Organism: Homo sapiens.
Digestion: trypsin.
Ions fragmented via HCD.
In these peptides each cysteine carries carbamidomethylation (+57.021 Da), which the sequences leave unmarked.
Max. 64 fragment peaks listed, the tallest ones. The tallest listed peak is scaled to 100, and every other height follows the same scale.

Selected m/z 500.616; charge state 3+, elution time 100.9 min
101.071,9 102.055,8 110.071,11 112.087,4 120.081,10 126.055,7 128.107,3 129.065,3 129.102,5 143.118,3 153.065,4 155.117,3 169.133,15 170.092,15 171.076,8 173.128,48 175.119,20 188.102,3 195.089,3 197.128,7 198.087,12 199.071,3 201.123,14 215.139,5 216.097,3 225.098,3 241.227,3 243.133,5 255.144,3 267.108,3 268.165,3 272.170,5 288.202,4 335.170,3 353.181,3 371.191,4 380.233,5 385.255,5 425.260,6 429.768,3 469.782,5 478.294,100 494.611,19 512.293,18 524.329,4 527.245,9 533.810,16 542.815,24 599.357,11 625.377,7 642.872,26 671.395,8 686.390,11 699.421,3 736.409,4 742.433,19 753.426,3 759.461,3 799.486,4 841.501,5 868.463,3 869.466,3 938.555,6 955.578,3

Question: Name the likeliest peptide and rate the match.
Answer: QSSLEPVAFRLPR, 0.99

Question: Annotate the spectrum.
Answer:
- y1, 175.12
- y2, 272.17
- y3, 385.26
- y6, 759.46
- y6++, 380.23
- y7++, 429.77
- y8, 955.58
- y8++, 478.29
- y9++, 542.82
- y10++, 599.36
- y11++, 642.87
- y12++, 686.39
- b2, 216.10
- y2-NH3, 255.14
- y4-NH3, 524.33
- y5-NH3, 671.40
- y6-NH3, 742.43
- y7-NH3, 841.50
- y8-NH3, 938.56
- y8-NH3++, 469.78
- y9-H2O++, 533.81
- b2-H2O, 198.09
- b2-NH3, 199.07
- b5-H2O, 527.25
- a1, 101.07
- a2, 188.10
- precursor-H2O+++, 494.61
- internal PV-CO, 169.13
- internal SL-CO, 173.13
- internal PV, 197.13
- internal SL, 201.12
- internal LE-CO, 215.14
- internal LE, 243.13
- internal PVA, 268.17
- imm E, 102.06
- imm R-NH3, 112.09
- imm F, 120.08